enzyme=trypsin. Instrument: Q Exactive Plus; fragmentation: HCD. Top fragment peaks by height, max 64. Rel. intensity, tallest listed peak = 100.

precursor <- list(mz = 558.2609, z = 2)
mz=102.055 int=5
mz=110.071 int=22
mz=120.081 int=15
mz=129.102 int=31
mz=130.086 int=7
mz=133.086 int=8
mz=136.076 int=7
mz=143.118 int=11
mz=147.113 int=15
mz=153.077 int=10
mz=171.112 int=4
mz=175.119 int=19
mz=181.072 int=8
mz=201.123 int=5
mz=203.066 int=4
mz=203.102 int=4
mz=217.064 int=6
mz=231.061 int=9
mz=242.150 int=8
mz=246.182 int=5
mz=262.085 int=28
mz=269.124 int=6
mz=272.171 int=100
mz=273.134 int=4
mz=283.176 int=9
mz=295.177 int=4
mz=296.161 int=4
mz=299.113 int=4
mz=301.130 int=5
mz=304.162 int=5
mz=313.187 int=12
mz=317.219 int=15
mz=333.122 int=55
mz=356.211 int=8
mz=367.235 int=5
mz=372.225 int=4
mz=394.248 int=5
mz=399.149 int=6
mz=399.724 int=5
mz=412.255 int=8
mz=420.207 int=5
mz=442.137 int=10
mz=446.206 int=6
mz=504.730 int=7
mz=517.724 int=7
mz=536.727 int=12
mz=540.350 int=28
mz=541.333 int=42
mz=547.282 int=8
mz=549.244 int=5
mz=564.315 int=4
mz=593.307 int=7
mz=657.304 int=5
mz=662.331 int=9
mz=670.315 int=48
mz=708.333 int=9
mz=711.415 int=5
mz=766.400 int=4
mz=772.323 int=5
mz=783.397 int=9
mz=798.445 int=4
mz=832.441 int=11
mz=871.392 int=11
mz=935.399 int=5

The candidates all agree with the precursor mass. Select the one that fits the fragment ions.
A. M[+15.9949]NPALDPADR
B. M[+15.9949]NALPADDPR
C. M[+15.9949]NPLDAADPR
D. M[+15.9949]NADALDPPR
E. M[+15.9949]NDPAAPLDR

B - M[+15.9949]NALPADDPR. Ion matches (b and y): 2 for A, 7 for B, 3 for C, 5 for D and 2 for E.

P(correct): 99%
Fragment annotation:
  175.12 y1
  262.09 b2
  269.12 b3-CH4SO
  272.17 y2
  333.12 b3
  399.15 int(PADD)
  446.21 b4
  670.32 y6
  783.40 y7